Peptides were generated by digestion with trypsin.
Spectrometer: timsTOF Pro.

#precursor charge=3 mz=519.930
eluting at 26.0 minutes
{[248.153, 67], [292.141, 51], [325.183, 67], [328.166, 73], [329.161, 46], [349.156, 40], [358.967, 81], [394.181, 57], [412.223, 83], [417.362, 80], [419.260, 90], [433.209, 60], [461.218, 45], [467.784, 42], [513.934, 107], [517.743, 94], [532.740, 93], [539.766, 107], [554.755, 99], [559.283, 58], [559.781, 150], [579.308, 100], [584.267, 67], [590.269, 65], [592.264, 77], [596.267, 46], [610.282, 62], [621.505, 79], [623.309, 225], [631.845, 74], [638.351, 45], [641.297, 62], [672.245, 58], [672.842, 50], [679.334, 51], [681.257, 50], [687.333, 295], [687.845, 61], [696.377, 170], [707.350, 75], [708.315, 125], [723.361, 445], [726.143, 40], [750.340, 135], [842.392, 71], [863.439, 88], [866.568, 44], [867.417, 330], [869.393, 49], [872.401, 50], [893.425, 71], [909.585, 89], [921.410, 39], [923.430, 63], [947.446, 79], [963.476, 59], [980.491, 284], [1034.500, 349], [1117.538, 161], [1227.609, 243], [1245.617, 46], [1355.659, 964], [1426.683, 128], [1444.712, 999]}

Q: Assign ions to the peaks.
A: internal QQH at 394.181; prec-H2O³⁺ at 513.934; y10²⁺ at 559.283; y11²⁺ at 623.309; y5 at 638.351; y12²⁺ at 687.333; b8 at 863.439; y8 at 867.417; y9-NH3 at 963.476; y9 at 980.491; b10 at 1034.500; y11-H2O at 1227.609; y11 at 1245.617; y12-H2O at 1355.659; y13-H2O at 1426.683; y13 at 1444.712

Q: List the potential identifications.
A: IAQQHLGN(deam)GNLYTK (prob. 0.85)

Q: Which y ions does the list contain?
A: y5, y8, y9, y10, y11, y12 and y13.